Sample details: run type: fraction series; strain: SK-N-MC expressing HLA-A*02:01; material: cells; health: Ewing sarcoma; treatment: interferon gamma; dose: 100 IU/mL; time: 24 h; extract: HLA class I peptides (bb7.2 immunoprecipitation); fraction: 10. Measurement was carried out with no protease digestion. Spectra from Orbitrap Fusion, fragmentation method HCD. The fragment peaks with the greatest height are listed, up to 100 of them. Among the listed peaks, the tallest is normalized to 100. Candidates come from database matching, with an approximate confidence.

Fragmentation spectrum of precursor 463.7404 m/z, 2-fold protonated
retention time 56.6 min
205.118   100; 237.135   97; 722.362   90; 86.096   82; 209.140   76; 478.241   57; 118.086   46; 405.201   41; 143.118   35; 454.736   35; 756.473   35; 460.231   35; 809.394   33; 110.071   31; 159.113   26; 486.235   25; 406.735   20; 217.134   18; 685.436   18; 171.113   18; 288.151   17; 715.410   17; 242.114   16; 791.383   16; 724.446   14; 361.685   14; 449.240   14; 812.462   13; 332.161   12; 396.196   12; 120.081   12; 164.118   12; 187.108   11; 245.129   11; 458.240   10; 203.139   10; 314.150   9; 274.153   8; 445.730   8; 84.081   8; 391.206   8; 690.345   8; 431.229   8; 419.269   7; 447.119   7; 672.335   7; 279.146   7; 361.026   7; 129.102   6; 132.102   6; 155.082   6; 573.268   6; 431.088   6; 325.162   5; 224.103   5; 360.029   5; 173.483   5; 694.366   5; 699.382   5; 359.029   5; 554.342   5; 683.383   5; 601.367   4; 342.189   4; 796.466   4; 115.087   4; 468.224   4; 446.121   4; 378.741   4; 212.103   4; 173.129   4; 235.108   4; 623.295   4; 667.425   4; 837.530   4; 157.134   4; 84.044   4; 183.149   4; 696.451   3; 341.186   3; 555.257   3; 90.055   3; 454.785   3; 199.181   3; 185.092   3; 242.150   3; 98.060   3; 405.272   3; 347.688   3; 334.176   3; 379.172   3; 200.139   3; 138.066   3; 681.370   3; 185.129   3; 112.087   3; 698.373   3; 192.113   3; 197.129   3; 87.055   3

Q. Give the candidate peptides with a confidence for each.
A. HVPGSPFSV
Est. probability: 99%

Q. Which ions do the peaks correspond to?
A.
  205.118 y2
  237.135 b2
  722.362 b7
  209.140 a2
  478.241 b5
  118.086 y1
  405.201 b8^2
  454.736 precursor-18^2
  460.231 b5-18
  809.394 b8
  110.071 Imm-H
  486.235 internal PGSPF
  217.134 internal PF-28
  288.151 b6^2
  242.114 internal PGS
  791.383 b8-18
  361.685 b7^2
  449.240 y4
  332.161 internal SPF
  396.196 b8-18^2
  120.081 Imm-F
  187.108 y2-18
  245.129 internal PF
  314.150 internal SPF-18
  391.206 b4
  690.345 y7
  431.229 y4-18
  672.335 y7-18
  279.146 b6-18^2
  155.082 internal PG
  573.268 internal PGSPFS
  224.103 internal PGS-18
  694.366 a7
  235.108 internal FS
  185.092 internal SP
  334.176 y3-18
  197.129 internal VP

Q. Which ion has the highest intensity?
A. The peak at m/z 205.118 is the ion y2, which here means the last 2 residues (SV), charge 1+.

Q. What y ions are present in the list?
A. y1, y2, y4 and y7.

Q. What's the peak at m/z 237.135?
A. The identity of the m/z 237.135 peak is b2: the first 2 residues (HV), charge 1+.

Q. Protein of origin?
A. Filamin-A (FLNA, P21333), residues 2124 to 2132.